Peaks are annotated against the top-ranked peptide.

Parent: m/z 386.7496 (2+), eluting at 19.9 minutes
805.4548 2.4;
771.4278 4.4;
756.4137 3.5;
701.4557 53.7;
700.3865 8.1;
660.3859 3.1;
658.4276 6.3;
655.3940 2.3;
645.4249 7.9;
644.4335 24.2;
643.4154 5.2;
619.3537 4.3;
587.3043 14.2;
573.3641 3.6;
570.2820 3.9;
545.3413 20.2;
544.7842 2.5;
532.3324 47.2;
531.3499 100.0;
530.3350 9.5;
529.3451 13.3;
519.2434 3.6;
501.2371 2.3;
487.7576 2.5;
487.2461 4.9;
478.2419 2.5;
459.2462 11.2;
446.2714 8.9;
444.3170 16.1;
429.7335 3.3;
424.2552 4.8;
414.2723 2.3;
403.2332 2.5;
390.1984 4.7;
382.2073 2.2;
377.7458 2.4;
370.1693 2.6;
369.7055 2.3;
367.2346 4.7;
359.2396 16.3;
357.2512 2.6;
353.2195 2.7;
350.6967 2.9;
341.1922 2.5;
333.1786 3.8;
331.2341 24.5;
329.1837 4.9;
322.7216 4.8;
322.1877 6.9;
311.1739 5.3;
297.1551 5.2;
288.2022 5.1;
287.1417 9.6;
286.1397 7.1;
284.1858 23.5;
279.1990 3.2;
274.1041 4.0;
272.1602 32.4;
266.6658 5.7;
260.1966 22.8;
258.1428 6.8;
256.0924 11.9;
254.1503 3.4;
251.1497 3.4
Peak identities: 260.20 = y2 +LK | 331.23 = y3 +A | 444.32 = y4 +I | 531.35 = y5 +S | 644.43 = y6 +I | 322.72 = y6++ | 701.46 = y7 +G | 329.18 = b4 | 311.17 = b4-H2O | 424.26 = b5-H2O | 377.75 = precursor-H2O++ | 254.15 = SIA-H2O internal | 258.14 = GIS internal | 272.16 = SIA internal
Possible peptides: {"AGISIALK": 0.99}
Molecular formula: C35H65N9O10
Mass error: -1.0 ppm
Matched intensity: 47%
Cleavages seen: 6 of 7
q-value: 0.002
Protein: DNA-directed RNA polymerase subunit beta' (rpoC, Q1D7U2)
Residues: 623-630
Measured neutral mass: 771.485 Da

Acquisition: Species sampled: Myxococcus xanthus. The protease here was trypsin. The spectra come from Orbitrap Exploris 480, and fragmentation was by HCD.